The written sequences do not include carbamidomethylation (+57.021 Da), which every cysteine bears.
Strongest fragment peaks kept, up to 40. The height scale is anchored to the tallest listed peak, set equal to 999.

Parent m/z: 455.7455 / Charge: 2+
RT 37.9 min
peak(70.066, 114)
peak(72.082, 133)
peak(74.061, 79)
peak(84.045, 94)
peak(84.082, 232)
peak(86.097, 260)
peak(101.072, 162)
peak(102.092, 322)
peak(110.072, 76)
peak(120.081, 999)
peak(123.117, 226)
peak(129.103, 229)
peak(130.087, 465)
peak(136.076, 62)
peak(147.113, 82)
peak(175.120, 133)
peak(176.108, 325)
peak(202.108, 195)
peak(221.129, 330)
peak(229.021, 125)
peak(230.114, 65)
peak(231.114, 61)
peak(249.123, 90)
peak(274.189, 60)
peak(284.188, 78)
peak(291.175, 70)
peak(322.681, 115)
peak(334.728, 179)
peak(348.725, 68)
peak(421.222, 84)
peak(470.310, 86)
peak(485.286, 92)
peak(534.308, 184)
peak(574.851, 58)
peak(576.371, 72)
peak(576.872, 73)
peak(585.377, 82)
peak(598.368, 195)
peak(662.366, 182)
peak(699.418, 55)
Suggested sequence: FTQLM(+15.99)VR - 0.99
Mods: oxidation on M5
Calculated monoisotopic mass: 909.4742 Da
Share of listed intensity explained: 48%
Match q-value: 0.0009
Source protein: UDP-glucose 6-dehydrogenase (UGD, D7FGR7)
Residues whose order the peaks leave open: F1-T2
Matched peaks:
175.120	y1
274.189	y2
421.222	y3
534.308	y4
662.366	y5
249.123	b2
470.310	y4-CH4SO
598.368	y5-CH4SO
699.418	y6-CH4SO
231.114	b2-H2O
221.129	a2
72.082	Imm-V
74.061	Imm-T
84.045	Imm-Q-NH3
86.097	Imm-L/I
101.072	Imm-Q
120.081	Imm-F

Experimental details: Source organism: Ectocarpus siliculosus. Experimental condition: strain: Ec32; material: histones from isolated nuclei; extract: acid-extracted histones, SDS-PAGE gel band, protease digest. Cleavage enzyme: trypsin. Instrument: Q Exactive HF-X (fragmentation by HCD).